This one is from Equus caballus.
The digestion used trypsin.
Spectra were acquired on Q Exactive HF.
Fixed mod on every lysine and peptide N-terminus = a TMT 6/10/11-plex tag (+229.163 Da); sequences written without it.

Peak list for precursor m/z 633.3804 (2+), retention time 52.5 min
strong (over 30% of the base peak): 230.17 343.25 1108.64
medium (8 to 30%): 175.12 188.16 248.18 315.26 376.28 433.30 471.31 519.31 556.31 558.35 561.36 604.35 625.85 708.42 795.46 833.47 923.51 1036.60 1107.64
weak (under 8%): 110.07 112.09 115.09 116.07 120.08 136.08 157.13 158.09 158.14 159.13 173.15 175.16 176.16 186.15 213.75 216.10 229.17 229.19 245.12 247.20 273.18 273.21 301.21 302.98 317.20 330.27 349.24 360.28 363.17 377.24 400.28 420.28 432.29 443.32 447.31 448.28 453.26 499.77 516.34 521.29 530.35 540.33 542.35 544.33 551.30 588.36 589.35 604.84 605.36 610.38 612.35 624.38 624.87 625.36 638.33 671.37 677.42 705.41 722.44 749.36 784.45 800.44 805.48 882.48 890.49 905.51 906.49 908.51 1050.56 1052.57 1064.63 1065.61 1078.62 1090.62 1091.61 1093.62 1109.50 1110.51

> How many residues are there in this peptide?
A total of 7 residues.

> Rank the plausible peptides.
LQSFQGK
Reliability: 0.99

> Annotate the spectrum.
cleaved tag = 230.17 | b1 = 343.25 | y2 = 433.30 | a1 = 315.26 | b2 = 471.31 | y5 = 795.46 | y3 = 561.36 | y1 = 376.28 | y6 = 923.51 | b3 = 558.35 | b5 = 833.47 | y4 = 708.42 | p-NH3++ = 624.87 | b4 = 705.41 | a4 = 677.42 | a2 = 443.32 | a3 = 530.35 | y6-NH3 = 906.49 | immonium F = 120.08 | y3-NH3 = 544.33 | b6 = 890.49 | p-H2O++ = 624.38 | a5 = 805.48 | y6-H2O = 905.51 | b3-H2O = 540.33 | y6-H2O++ = 453.26 | internal QSF = 363.17

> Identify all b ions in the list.
b1, b2, b3, b4, b5 and b6.